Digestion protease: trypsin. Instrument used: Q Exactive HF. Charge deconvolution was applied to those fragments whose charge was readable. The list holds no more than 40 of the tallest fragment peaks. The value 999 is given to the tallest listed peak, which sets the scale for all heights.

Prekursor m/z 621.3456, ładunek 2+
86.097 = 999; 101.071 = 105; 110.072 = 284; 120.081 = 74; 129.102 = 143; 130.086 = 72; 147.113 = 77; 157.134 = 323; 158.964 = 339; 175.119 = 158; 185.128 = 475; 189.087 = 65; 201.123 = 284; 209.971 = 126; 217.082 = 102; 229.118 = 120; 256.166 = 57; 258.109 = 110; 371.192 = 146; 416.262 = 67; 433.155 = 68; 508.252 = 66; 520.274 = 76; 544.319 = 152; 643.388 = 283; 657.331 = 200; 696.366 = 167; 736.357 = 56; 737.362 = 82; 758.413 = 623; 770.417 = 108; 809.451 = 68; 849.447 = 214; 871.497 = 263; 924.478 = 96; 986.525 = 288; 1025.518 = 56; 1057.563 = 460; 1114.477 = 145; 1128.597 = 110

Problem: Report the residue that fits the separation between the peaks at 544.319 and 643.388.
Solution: The interval measures 99.069 and matches valine (V), residue mass 99.068.

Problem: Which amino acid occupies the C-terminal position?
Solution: R, arginine.

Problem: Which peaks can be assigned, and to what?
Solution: 86.10 (immonium L/I); 758.41 (y6); 185.13 (b2); 1057.56 (y9); 157.13 (a2); 986.53 (y8); 201.12 (int(DI-CO)); 643.39 (y5); 871.50 (y7); 175.12 (y1); 544.32 (y4); 371.19 (b4); 229.12 (int(DI)); 258.11 (int(AAD)); 1128.60 (y10); 101.07 (immonium Q); 520.27 (y9-H2O^2+); 416.26 (y3); 256.17 (b3)

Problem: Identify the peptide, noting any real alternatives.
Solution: LAADIDVQLQR 0.99

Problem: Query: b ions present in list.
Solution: b2, b3 and b4.

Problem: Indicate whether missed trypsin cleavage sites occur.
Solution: No missed sites.

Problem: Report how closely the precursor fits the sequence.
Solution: Calculated m/z 621.3461 implies an error of -0.7 ppm.